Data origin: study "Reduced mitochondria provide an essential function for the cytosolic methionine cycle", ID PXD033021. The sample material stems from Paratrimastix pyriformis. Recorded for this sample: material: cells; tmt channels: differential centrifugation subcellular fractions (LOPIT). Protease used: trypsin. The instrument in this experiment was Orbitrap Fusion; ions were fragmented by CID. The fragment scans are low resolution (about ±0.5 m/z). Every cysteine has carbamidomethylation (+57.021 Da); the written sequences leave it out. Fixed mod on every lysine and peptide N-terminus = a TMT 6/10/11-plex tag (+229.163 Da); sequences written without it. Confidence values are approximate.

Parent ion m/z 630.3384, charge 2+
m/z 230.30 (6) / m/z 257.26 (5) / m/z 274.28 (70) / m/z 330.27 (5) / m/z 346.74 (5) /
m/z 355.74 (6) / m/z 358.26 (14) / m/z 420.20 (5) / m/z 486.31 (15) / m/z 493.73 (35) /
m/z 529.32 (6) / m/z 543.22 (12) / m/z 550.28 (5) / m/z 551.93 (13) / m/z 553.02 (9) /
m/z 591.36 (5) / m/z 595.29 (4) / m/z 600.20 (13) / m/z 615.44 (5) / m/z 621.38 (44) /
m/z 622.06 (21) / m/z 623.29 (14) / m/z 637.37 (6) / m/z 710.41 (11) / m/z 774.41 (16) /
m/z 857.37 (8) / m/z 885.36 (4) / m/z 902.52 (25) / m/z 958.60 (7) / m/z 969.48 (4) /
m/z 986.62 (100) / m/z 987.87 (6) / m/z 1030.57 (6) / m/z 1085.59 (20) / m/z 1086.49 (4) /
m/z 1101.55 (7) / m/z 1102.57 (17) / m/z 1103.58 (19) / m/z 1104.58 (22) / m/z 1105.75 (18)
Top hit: QQHSFEVR - 99%
Mods: only the fixed ones
Elemental formula: C52[13C]4H87N16[15N]O16
Mass error: +0.1 ppm
Intensity explained: 68%
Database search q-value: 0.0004
Observed mass: 1258.662 Da
Residues the ladder does not order: none
Interpreted peaks: 257.26 y2-NH3; 274.28 y2; 330.27 a1; 355.74 b4++; 358.26 b1; 486.31 b2; 493.73 b6++; 543.22 b7++; 550.28 y4; 595.29 a3; 621.38 p-H2O++; 637.37 y5; 710.41 b4; 774.41 y6; 857.37 b5; 885.36 y7-NH3; 902.52 y7; 958.60 a6; 969.48 b6-NH3; 986.62 b6; 1085.59 b7; 1086.49 b7 iso1